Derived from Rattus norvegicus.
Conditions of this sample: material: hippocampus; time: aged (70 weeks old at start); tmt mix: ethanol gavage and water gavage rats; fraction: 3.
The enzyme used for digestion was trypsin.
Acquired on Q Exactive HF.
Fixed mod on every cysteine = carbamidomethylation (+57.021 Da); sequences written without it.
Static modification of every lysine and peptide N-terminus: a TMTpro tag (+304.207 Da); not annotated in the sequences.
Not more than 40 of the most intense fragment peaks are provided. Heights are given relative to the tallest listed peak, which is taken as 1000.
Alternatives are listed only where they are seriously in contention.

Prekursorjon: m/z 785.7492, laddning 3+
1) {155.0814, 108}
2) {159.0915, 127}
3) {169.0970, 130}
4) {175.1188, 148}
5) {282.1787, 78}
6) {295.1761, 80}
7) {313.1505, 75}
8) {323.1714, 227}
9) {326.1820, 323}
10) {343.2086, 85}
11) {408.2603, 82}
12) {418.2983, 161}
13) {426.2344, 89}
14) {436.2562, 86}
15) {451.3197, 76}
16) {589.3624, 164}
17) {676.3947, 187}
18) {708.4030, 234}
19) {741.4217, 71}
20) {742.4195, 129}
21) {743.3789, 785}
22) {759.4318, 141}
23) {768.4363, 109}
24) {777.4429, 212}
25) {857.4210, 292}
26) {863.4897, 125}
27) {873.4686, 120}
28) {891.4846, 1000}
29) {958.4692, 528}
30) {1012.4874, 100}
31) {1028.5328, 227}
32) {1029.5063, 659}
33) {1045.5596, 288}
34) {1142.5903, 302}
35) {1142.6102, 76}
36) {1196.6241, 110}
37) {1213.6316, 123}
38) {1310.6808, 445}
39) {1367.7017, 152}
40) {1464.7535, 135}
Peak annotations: y1 (175.1188), y7 (743.3789), y8 (857.4210), y9 (958.4692), y10 (1029.5063), y11 (1142.5903), y13 (1310.6808), y14 (1367.7017), y15 (1464.7535), b1 (418.2983), b3 (589.3624), b4 (676.3947), b5 (777.4429), b6 (891.4846), b8 (1045.5596), b9 (1142.6102), y10-NH3 (1012.4874), b5-H2O (759.4318), b6-H2O (873.4686), b8-NH3 (1028.5328), b10-NH3 (1196.6241), a6 (863.4897), internal PG (155.0814), internal PA (169.0970), internal PAL (282.1787), internal TNP (313.1505), internal PGPA (323.1714), internal PGPAL (436.2562)
Proposed sequence: IGNSTNPGPALATNPQNAASR 0.99
Calculated mass: 2354.2263 Da
Precursor mass error: -0.2 ppm
Intensity explained: 82%
Backbone bonds with an ion: 14 of 20
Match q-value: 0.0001
Source protein: Voltage-dependent P/Q-type calcium channel subunit alpha-1A (Cacna1a, P54282)
Protein positions: 1055-1075
Taxon: Rattus norvegicus
Neutral mass: 2354.226 Da